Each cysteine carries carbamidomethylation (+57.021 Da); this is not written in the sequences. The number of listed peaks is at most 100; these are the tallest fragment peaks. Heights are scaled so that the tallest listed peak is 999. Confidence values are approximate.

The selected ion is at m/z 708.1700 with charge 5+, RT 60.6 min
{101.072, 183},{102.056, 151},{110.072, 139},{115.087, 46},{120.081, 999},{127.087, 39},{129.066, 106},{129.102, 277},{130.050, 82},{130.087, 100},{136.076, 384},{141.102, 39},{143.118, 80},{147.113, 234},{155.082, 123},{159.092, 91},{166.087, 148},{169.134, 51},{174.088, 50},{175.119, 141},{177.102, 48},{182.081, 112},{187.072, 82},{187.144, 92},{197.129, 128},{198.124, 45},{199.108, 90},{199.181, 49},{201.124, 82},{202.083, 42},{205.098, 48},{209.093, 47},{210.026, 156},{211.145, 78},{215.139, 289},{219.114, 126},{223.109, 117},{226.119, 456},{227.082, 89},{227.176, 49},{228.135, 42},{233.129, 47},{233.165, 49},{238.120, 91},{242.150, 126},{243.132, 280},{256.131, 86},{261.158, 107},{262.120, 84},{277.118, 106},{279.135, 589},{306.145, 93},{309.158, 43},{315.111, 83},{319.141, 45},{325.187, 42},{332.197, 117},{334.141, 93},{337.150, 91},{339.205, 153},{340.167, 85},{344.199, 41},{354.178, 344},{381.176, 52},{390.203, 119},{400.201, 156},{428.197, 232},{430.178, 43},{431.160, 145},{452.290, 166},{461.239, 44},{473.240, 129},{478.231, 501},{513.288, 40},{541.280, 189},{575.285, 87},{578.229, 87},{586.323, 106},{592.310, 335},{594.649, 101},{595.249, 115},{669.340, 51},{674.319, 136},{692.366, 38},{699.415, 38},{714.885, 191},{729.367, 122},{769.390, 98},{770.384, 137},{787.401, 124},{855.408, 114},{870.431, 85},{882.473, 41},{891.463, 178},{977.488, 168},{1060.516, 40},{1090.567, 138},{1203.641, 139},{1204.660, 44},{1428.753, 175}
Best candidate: NSPVFELLPCGIIQGEPGAQPQLITFHPSFNK isolated at M+1 [highly likely]
Elemental formula: C162H247N41O46S
Calculated monoisotopic mass: 3534.7970 Da
Share of listed intensity explained: 53%
Cleavages seen: 12 of 31
Protein match: Aladin (AAAS, Q9NRG9)
Taxon: Homo sapiens
Observed mass: 3535.814 Da (M+1 peak)
Residues whose order the peaks leave open: N1-S2, P3-E6, L8-E16, P17-Q20, P21-Q22, T25-F26, P28-F30
Fragment ions:
120.081,F immonium
478.231,y4-NH3
226.119,int PGA
354.178,int QPQ
592.310,y5
129.102,y1-H2O
147.113,y1
428.197,int LPCG
714.885,y12++
541.280,int PCGII
101.072,Q immonium
891.463,y16++
1428.753,y12
977.488,y8
452.290,int PQLI
339.205,int PQL
102.056,E immonium
1203.641,y10
110.072,H immonium
1090.567,y9
770.384,b7-NH3
674.319,b6
473.240,int PVFE
787.401,b7
729.367,y6
390.203,int FEL
261.158,y2
586.323,int PVFEL
594.649,y16+++
130.087,y1-NH3
769.390,b7-H2O
575.285,y5-NH3
315.111,int PCG
381.176,b4-NH3
669.340,int PCGIIQ
174.088,a2
202.083,b2
882.473,b8-H2O
344.199,int PVF

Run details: Sample source (organism): Homo sapiens. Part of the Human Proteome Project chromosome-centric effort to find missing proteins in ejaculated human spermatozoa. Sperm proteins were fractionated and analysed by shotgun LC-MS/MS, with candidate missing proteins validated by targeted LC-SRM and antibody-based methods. Sample conditions: material: ejaculated spermatozoa. Cleavage enzyme: trypsin. Fragmentation: HCD.